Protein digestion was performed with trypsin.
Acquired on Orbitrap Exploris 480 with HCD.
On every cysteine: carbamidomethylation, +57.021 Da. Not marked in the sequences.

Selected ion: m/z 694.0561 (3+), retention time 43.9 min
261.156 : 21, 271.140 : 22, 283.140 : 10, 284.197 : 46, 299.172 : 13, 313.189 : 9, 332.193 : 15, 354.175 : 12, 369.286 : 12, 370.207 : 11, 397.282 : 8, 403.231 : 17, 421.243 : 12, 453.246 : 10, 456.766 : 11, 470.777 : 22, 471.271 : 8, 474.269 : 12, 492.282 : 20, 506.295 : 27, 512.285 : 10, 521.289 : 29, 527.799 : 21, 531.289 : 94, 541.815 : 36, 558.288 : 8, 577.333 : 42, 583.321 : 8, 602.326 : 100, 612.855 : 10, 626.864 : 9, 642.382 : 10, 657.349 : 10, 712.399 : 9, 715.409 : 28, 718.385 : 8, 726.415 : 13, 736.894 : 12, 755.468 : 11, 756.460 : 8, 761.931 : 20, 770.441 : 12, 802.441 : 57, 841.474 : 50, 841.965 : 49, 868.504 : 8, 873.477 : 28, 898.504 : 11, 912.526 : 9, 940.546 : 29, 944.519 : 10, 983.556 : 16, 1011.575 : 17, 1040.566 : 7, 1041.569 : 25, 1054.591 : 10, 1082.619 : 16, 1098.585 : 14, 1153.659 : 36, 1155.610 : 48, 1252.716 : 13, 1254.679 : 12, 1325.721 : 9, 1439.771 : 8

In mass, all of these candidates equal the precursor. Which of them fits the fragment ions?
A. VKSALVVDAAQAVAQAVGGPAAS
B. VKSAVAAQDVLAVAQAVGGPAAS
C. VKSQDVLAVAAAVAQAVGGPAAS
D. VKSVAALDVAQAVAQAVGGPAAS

VKSQDVLAVAAAVAQAVGGPAAS, listed as C. Matches (b and y ions) = 10 for A, 11 for B, 16 for C and 10 for D.

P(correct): 90%
Ions assigned: 271.140 AQA internal, 283.140 GGPA internal, 284.197 VLA internal, 299.172 VAQ internal, 313.189 AVAA internal, 370.207 AVAQ internal, 421.243 b8++, 470.777 b9++, 506.295 b10++, 541.815 b11++, 558.288 b5+, 577.333 b12++, 626.864 b13++, 726.415 b15++, 761.931 b16++, 770.441 b7+, 841.474 b8+, 940.546 b9+, 1011.575 b10+, 1040.566 precursor++, 1082.619 b11+, 1153.659 b12+, 1252.716 b13+